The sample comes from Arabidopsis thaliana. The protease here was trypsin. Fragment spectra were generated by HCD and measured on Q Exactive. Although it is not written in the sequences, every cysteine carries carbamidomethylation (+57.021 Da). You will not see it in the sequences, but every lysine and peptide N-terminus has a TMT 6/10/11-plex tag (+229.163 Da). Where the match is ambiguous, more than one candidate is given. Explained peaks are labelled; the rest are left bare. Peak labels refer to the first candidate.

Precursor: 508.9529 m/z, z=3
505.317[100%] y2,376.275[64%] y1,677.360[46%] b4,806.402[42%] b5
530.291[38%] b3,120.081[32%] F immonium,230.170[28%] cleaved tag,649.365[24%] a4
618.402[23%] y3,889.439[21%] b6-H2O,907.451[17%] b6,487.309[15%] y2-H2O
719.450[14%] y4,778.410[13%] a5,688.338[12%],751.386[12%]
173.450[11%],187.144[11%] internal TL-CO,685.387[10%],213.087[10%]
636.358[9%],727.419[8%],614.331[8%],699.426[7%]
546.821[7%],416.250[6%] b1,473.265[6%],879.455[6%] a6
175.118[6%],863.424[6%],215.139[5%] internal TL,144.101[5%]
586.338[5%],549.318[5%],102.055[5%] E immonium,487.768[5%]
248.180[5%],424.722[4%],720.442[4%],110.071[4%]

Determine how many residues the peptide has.
9 residues in total.

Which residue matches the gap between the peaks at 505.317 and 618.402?
A gap of 113.085 fits leucine or isoleucine (L/I), residue mass 113.084.

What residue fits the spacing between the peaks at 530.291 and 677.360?
Delta = 147.069; match: phenylalanine (F) (residue mass 147.068).

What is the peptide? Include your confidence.
* WGGFETLEK (prob. 99%)

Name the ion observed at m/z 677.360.
The peak at m/z 677.360 is the ion b4, which here means the first 4 residues (WGGF), charge 1+.